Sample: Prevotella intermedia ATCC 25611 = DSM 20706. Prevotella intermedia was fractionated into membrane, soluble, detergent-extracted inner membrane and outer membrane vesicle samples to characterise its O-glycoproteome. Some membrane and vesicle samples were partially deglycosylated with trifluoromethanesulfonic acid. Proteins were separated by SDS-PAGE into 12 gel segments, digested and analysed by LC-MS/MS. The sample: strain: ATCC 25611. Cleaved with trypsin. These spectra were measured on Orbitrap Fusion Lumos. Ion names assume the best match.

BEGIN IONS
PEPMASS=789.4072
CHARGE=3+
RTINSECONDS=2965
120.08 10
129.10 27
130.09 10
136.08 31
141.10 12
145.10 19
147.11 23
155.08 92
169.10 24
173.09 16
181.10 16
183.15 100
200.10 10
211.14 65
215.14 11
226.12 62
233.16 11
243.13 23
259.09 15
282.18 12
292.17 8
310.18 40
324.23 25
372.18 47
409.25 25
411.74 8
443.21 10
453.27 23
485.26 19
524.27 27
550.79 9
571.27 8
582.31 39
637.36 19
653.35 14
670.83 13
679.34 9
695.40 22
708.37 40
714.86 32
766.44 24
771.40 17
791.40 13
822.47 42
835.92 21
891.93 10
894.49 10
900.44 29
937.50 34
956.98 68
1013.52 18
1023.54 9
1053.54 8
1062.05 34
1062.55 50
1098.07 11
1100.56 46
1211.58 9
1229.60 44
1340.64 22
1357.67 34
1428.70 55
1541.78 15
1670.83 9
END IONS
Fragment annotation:
ion	m/z
y1 +K	147.11
y2 +Y	310.18
y3 +V	409.25
y4 +D	524.27
y5 +I	637.36
y7 +GK	822.47
y7++	411.74
y8 +D	937.50
y9 +Y	1100.56
y9++	550.79
y10 +E	1229.60
y11 +Q	1357.67
y11++	679.34
y12 +A	1428.70
y12++	714.86
y13 +I	1541.78
y13++	771.40
y14 +E	1670.83
y14++	835.92
y15++ +E	900.44
y16++ +L	956.98
y17++ +I	1013.52
y18++ +P	1062.05
y18+++	708.37
b2 +AT	173.09
y1-H2O	129.10
y1-NH3	130.09
y2-H2O	292.17
y10-H2O	1211.58
y11-NH3	1340.64
y11-NH3++	670.83
y18-NH3++	1053.54
b2-H2O	155.08
b3-H2O	226.12
a2	145.10
internal-AP-CO	141.10
internal-AP	169.10
internal-PI-CO	183.15
internal-AQ	200.10
internal-PI	211.14
internal-LE-CO	215.14
internal-LE	243.13
internal-EE	259.09
internal-API	282.18
internal-PIL	324.23
internal-LEE	372.18
internal-EEIA	443.21
internal-PILE	453.27
internal-ILEE	485.26
internal-PILEE	582.31
internal-PILEEI	695.40
imm Y	136.08
y18++ isotope	1062.55
Top hit: ATAPILEEIAQEYDGKIDVYK
Assignment confidence: 99%
Runners-up: n/a
Bonds covered: 18 of 20 | Protein's organism: Prevotella intermedia | Observed mass: 2365.200 Da